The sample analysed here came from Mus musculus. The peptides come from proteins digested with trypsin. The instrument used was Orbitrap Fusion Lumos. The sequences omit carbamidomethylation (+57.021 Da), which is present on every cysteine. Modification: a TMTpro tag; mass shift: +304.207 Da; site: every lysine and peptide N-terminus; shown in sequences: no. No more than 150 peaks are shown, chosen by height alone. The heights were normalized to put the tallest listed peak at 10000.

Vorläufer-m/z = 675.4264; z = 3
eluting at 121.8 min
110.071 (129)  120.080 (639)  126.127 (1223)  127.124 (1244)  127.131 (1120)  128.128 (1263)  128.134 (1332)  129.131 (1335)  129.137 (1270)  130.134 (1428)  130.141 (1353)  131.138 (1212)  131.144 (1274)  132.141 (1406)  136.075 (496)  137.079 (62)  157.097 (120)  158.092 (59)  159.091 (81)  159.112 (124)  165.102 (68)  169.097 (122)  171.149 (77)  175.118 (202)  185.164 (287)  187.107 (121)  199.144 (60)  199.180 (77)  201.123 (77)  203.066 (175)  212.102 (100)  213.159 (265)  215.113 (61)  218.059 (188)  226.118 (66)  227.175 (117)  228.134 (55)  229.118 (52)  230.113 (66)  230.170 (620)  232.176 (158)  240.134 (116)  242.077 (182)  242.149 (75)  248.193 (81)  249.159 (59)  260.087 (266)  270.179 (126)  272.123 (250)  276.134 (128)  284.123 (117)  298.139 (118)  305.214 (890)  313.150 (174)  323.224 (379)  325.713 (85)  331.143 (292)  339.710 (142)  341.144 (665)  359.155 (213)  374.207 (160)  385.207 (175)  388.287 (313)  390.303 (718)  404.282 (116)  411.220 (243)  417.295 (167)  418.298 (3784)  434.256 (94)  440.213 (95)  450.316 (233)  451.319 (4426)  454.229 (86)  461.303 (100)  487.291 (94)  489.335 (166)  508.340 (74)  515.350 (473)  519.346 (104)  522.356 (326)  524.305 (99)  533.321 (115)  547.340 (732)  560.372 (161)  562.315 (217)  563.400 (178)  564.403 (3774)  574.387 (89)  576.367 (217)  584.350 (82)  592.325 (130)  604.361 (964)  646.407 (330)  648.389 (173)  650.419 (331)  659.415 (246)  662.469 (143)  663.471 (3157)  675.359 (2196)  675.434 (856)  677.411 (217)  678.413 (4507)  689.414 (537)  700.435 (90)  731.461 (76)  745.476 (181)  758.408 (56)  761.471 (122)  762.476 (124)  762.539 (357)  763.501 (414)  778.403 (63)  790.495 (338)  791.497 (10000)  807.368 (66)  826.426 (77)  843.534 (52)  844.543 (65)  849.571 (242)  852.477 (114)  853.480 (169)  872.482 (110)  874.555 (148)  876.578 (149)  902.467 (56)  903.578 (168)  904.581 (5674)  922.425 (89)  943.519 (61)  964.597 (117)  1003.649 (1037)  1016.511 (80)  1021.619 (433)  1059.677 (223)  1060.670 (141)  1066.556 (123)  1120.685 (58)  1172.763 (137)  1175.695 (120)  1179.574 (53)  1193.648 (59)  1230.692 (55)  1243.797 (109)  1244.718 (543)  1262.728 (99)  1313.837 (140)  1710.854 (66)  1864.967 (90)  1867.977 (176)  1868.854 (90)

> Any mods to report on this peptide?
No, nothing to report.

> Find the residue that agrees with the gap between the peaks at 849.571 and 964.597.
Delta = 115.026; match: aspartate (D) (residue mass 115.027).

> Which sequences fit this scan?
1. LPYLLVGDSVVLK: confident, 99%

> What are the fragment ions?
791.497 [b4], 904.581 [b5], 678.413 [b3], 451.319 [y1], 418.298 [b1], 564.403 [y2], 663.471 [y3], 130.134 [reporter ion], 132.141 [reporter ion], 130.141 [reporter ion], 129.131 [reporter ion], 128.134 [reporter ion], 131.144 [reporter ion], 129.137 [reporter ion], 128.128 [reporter ion], 127.124 [reporter ion], 126.127 [reporter ion], 131.138 [reporter ion], 127.131 [reporter ion], 1003.649 [b6], 305.214 [whole tag], 390.303 [a1], 1244.718 [b9-H2O], 136.075 [imm Y], 515.350 [b2], 1021.619 [y7], 763.501 [a4], 762.539 [y4], 650.419 [a3], 185.164 [internal LV-CO], 260.087 [internal GDS], 213.159 [internal LV], 272.123 [internal VGD], 849.571 [y5], 359.155 [internal VGDS], 242.077 [internal GDS-H2O], 385.207 [internal LVGD], 203.066 [internal DS], 374.207 [internal PYL], 270.179 [internal LVG], 159.112 [internal SV-CO], 169.097 [internal SV-H2O], 187.107 [internal SV], 1175.695 [b8], 157.097 [internal VG], 964.597 [y6], 227.175 [internal LL], 1262.728 [b9], 487.291 [internal PYLL], 199.180 [internal LL-CO], 171.149 [internal VV-CO], 137.079 [imm Y isotope], 199.144 [internal VV], 1120.685 [y8]

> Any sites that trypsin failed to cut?
No.

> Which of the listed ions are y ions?
y1, y2, y3, y4, y5, y6, y7 and y8.

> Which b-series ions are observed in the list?
b1, b2, b3, b4, b5, b6, b8 and b9.